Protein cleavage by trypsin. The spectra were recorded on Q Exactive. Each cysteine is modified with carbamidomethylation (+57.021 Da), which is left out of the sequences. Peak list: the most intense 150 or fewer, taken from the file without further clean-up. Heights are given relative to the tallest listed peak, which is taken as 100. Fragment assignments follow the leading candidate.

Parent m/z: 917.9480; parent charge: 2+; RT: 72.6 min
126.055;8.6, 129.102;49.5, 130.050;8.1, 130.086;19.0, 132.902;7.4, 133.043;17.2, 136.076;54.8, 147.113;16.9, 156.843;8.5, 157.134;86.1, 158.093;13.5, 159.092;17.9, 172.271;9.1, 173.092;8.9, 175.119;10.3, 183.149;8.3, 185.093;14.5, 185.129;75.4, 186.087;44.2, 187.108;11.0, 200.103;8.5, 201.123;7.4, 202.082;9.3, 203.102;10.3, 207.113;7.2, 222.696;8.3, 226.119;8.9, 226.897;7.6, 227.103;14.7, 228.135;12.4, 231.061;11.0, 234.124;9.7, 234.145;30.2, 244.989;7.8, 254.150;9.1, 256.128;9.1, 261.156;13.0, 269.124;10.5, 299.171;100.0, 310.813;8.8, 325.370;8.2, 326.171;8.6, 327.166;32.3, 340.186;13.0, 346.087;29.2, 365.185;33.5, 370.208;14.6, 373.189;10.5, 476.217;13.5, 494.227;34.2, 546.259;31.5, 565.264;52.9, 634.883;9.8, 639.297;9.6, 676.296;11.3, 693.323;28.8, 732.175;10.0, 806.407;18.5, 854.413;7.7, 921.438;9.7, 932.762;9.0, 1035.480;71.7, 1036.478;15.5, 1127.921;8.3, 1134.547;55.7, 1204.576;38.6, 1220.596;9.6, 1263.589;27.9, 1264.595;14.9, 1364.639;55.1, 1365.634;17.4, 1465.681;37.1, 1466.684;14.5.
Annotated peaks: {"129.10": "y1-H2O", "130.09": "y1-NH3", "147.11": "y1", "157.13": "a2", "158.09": "internal-NA-CO", "173.09": "internal-AT", "185.09": "internal-TT-H2O", "185.13": "b2", "186.09": "internal-NA", "200.10": "internal-QA", "203.10": "internal-TT", "228.14": "internal-LN", "234.15": "y2", "299.17": "b3", "365.19": "y3", "370.21": "b4", "476.22": "y4-H2O", "494.23": "y4", "565.26": "y5", "676.30": "y6-NH3", "693.32": "y6", "806.41": "y7", "921.44": "y8", "1035.48": "y9", "1036.48": "y9 M+1", "1134.55": "y10", "1263.59": "y11", "1264.60": "y11 M+1", "1364.64": "y12", "1365.63": "y12 M+1", "1465.68": "y13", "1466.68": "y13 M+1"}
Candidate: ALNATTEVNDLQAEMSK (confidence 0.99)
Mods: none
Calculated monoisotopic mass: 1833.8778 Da
Intensity explained: 65%
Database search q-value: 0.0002
Order taken from the database: A1-L2